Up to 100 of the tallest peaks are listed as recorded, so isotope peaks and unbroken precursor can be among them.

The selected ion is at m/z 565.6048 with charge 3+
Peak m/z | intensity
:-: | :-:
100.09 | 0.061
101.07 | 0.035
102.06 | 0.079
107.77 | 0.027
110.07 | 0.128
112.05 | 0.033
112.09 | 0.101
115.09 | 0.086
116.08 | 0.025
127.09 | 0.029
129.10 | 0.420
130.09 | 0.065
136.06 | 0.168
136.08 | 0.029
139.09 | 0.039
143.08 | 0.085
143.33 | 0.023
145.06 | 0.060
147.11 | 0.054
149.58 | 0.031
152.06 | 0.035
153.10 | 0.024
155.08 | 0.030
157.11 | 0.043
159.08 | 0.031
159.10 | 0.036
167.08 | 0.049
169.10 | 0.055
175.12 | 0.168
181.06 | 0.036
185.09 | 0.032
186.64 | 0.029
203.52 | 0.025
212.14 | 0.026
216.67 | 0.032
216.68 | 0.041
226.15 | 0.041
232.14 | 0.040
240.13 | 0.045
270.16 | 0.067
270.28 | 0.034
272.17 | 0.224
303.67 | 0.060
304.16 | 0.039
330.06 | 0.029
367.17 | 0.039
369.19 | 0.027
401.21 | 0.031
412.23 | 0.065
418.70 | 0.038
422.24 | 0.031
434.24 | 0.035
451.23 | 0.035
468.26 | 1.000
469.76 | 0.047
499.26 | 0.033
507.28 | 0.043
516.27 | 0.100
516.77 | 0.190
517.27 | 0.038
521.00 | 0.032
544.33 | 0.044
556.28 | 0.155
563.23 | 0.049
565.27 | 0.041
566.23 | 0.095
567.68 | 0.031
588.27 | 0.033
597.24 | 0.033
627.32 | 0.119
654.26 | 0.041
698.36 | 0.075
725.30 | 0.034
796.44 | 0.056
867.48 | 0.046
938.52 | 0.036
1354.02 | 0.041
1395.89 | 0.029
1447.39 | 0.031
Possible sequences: unknown
Precursor neutral mass: 1693.793 Da

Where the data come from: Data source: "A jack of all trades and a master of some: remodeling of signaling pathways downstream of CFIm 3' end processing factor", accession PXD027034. The sample comes from Homo sapiens. Recorded for this sample: material: cultured cells (cell line). Measurements were performed with Q Exactive HF as the instrument. Fragments were measured at unit resolution, so match them within 0.5 m/z.